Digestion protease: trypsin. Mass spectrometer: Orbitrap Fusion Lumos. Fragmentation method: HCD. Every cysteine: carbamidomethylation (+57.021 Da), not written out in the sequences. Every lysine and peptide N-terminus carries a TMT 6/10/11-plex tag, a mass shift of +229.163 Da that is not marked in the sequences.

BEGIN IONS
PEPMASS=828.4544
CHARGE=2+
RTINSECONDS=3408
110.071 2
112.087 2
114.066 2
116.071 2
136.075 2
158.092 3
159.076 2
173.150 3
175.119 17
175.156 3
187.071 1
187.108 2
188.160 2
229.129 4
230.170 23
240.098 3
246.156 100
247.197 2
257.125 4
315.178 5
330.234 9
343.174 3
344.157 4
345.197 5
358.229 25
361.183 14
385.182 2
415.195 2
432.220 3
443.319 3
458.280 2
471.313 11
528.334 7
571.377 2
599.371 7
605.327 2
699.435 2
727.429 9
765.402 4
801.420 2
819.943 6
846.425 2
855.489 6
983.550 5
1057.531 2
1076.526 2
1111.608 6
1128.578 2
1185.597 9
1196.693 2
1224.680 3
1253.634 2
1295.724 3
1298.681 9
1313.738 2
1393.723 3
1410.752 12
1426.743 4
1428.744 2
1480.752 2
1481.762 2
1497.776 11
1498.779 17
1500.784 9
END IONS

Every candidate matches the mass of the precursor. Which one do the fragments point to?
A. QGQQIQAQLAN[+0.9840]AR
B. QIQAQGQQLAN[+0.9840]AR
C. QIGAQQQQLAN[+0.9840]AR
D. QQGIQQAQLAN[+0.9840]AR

Choose C, QIGAQQQQLAN[+0.9840]AR.

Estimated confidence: 0.99
Ions assigned:
y1: 175.12
y2: 246.16
y3: 361.18
y4: 432.22
y7: 801.42
y9: 1057.53
y10: 1128.58
y11: 1185.60
y12: 1298.68
b1: 358.23
b2: 471.31
b3: 528.33
b4: 599.37
b5: 727.43
b6: 855.49
b7: 983.55
b8: 1111.61
b9: 1224.68
b10: 1295.72
b11: 1410.75
y1-17: 158.09
y2-17: 229.13
y3-18: 343.17
y3-17: 344.16
y4-17: 415.20
b11-17: 1393.72
a1: 330.23
a2: 443.32
a4: 571.38
a5: 699.44
a9: 1196.69
parent-17(2+): 819.94
internal-AN[+0.9840]-28: 159.08
internal-AN[+0.9840]: 187.07
internal-QQ: 257.13
internal-QQQ: 385.18
R-17 immonium: 112.09
intact tag: 230.17